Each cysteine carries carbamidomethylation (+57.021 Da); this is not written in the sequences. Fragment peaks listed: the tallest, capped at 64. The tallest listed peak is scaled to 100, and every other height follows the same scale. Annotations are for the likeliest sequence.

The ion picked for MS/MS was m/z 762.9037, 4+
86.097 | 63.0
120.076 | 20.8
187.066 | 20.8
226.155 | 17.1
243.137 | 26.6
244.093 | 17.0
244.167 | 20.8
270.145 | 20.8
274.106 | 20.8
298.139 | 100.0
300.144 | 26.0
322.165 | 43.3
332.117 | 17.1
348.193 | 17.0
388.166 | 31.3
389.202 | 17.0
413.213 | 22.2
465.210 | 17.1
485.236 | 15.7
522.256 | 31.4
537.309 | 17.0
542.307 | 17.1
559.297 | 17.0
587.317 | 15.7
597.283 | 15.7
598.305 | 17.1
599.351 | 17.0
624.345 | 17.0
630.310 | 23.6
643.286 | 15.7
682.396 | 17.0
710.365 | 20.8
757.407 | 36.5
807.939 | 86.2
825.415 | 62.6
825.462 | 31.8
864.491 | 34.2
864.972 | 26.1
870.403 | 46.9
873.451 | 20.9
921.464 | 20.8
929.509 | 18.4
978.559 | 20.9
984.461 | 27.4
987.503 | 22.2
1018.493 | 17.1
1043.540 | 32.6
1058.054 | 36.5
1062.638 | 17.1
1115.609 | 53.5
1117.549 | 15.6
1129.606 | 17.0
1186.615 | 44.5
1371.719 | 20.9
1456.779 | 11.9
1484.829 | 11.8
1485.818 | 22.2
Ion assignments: 244.167 -> y2 +PK, 864.491 -> y7, 1115.609 -> y9 +HN, 1186.615 -> y10 +A, 757.407 -> y13²⁺ +LDV, 807.939 -> y14²⁺ +T, 1058.054 -> y18²⁺, 522.256 -> b5, 226.155 -> y2-H2O, 298.139 -> internal PAE, 388.166 -> internal LCN, 485.236 -> internal NQLE, 597.283 -> internal PAEIGE, 86.097 -> immonium L/I
Likeliest peptide: [Gln->pyro-Glu]-QLPAEIGELCNLITLDVAHNQLEHLPK, fairly confident
Modifications: cyclisation to pyroglutamate on the N-terminus; Chemical formula: C135H218N36O42S; Explained intensity: 38%; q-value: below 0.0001; Protein: Leucine-rich repeat protein SHOC-2 (SHOC2, Q9UQ13); Residues: 229-255; Organism: Homo sapiens; Precursor neutral mass: 3047.586 Da; Order not shown by the fragments: Q1-E5, I6-L9, C10-I13, L15-V17, H19-N20, Q21-L25, P26-K27

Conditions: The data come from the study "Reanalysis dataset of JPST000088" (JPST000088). The sample analysed here came from Homo sapiens. Proteins were digested with trypsin. The data come from TripleTOF 5600.